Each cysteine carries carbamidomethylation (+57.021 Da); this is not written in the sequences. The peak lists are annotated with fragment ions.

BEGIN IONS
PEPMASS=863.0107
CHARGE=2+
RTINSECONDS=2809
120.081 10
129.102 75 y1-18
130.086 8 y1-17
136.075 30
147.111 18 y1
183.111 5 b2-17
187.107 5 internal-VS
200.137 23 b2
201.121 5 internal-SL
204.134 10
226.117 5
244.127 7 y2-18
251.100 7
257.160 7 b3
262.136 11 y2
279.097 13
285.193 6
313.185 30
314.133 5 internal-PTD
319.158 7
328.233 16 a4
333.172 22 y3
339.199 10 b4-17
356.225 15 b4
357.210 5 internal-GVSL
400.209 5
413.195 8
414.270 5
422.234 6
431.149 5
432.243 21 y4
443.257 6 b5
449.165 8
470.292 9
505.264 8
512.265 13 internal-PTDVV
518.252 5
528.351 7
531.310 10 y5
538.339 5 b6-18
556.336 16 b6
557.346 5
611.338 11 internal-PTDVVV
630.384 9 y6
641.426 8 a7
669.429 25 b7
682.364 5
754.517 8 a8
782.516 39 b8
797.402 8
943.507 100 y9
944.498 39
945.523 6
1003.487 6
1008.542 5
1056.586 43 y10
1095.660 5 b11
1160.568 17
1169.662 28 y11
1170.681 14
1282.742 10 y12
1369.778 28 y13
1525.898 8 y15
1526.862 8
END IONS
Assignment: AKGVSLLLPTDVVVADK, 0.99
Error: -0.9 ppm | Bonds covered: 13 of 16 | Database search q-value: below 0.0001 | Observed mass: 1724.007 Da

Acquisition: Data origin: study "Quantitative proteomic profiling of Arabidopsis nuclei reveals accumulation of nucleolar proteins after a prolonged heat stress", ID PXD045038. Sample from Arabidopsis thaliana. The study asks how heat stress changes the nuclear proteome of Arabidopsis seedlings. Nuclei were isolated from 15-day-old Col-0 seedlings at 22 °C, after 37 °C for 4 h or 24 h, and after 24 h recovery at 22 °C, with three biological replicates each, and analysed by label-free quantification. Digested with trypsin. The instrument in this experiment was Q Exactive Plus.